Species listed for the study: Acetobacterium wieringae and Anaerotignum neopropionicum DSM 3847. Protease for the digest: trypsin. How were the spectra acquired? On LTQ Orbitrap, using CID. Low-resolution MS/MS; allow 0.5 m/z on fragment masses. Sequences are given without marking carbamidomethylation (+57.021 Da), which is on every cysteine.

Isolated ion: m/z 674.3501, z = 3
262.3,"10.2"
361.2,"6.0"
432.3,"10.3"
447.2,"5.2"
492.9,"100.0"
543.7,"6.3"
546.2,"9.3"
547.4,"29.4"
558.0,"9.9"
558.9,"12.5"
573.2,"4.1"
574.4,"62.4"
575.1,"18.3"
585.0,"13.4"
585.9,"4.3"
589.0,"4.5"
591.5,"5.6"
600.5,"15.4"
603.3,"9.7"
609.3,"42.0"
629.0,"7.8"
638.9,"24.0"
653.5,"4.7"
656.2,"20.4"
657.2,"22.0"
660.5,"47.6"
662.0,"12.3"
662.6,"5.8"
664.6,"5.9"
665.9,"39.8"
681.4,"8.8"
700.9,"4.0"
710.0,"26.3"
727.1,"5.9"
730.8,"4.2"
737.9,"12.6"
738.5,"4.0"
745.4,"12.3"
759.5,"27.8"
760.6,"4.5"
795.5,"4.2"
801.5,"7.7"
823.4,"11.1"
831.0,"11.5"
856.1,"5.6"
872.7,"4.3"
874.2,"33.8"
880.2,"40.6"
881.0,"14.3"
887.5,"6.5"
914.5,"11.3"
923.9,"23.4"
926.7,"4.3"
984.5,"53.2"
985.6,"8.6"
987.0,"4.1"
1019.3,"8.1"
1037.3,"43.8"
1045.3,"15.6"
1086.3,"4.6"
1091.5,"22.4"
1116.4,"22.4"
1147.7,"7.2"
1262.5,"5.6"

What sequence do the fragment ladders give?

The neutral mass is 2020.028 Da for the 3+ precursor at m/z 674.3501.

y ladder from the C-terminus, baseline water + proton = 19.018:
y2 262.3: +243.3 = a gap that fits D + K/Q, or E + N, or G + W, or R + S (order open)
y3 361.2: +98.9 = V
y4 432.3: +71.1 = A
y5 547.4: +115.1 = D
y6 660.5: +113.1 = L/I
y7 759.5: +99.0 = V
y8 887.5: +128.0 = K/Q
y9 984.5: +97.0 = P
y10 1147.7: +163.2 = Y
The whole peptide (MH+) lies 873.3 above the last y ion, matching an unassigned stretch

With a proton (1.007) as the starting point, the b ladder from the N-terminus reads:
b ion 603.3: +602.3 = an unassigned stretch
b ion 745.4: +142.1 = maybe A + A
b ion 874.2: +128.8 = E
b ion 1037.3: +163.1 = Y
b ion 1262.5: +225.2 = a gap that fits K/Q + P (order open)

These singly charged ions give only part of the sequence: <602.3><142.1>EYP(K/Q)VLDAV<243.3>. L stands for leucine or isoleucine, which have the same mass.

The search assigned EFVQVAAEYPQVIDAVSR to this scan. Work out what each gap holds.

- EFVQV: calculated 602.306, observed 602.3
- AA: calculated 142.074, observed 142.1
- SR: calculated 243.133, observed 243.3
Total: 2020.027 Da calculated, 2020.028 Da from the precursor.

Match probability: 0.99
What each peak is: 262.3 y2, 361.2 y3, 432.3 y4, 547.4 y5, 660.5 y6, 759.5 y7, 887.5 y8, 984.5 y9, 492.9 y9^2, 1147.7 y10, 574.4 y10^2, 638.9 y11^2, 710.0 y13^2, 823.4 y15^2, 603.3 b5, 745.4 b7, 874.2 b8, 1037.3 b9, 1262.5 b11, 681.4 b12^2, 737.9 b13^2, 795.5 b14^2, 831.0 b15^2, 880.2 b16^2, 923.9 b17^2, 700.9 y13-H2O^2, 1116.4 b10-H2O, 558.9 b10-H2O^2, 760.6 y7 iso1, 985.6 y9 iso1